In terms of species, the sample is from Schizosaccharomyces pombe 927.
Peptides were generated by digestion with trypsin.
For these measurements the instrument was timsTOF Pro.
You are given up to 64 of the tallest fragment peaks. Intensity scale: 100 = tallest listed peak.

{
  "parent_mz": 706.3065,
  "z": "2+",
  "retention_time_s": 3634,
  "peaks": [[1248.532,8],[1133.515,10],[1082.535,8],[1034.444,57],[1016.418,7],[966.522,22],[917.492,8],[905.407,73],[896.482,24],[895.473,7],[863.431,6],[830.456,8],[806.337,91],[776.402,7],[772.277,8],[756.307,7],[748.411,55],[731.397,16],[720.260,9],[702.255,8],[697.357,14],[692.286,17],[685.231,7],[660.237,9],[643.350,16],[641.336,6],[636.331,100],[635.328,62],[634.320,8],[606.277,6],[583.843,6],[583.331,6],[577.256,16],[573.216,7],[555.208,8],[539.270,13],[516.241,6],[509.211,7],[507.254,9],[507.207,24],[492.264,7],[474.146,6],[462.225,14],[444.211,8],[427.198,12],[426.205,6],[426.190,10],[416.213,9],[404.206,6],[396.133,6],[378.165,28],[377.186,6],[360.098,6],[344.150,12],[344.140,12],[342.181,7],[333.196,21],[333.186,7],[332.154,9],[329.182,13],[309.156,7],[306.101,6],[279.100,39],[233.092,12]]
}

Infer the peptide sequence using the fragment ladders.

The precursor, m/z 706.3065 with charge state 2+, has neutral mass 1410.598 Da.

y series, reading in from the C-terminus, initial value water plus a proton (19.018):
y2 333.196: +314.178 = maybe K + W; order not shown
y4 577.256: +244.060 = maybe D + E; order not shown
y5 692.286: +115.030 = D
y6 806.337: +114.051 = N
y7 905.407: +99.070 = V
y8 1034.444: +129.037 = E
y9 1133.515: +99.071 = V
y10 1248.532: +115.017 = D
From the final y ion to the full peptide (MH+): 163.07 = Y

The b ladder begins at 1.007 (a proton) and is read from the N-terminus:
b2 279.100: +278.093 = maybe D + Y, or F + M, or M + M(+15.99); order not shown
b3 378.165: +99.065 = V
b4 507.207: +129.042 = E
b5 606.277: +99.070 = V

Sequence with mass gaps: YDVEVND(244.060 Da)(314.178 Da).

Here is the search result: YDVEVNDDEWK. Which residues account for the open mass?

244.060 = DE (calculated 244.070)
314.178 = WK (calculated 314.174)
Calculated mass 1410.594 Da; observed 1410.598 Da.

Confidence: 0.99
Peaks accounted for:
b_2 279.100
y_2 333.196
b_3 378.165
int(NDDE) 474.146
b_4 507.207
y_8-NH3²⁺ 509.211
y_4 577.256
b_5 606.277
y_5 692.286
y_6 806.337
y_7 905.407
y_8-H2O 1016.418
y_8 1034.444
y_9 1133.515
y_10 1248.532
Probable second peptide in the scan: ASVADAFLPPEHR (2+), giving b_4 329.182, b_5 444.211, y_5 635.328, y_6 748.411, y_7 895.473, y_8 966.522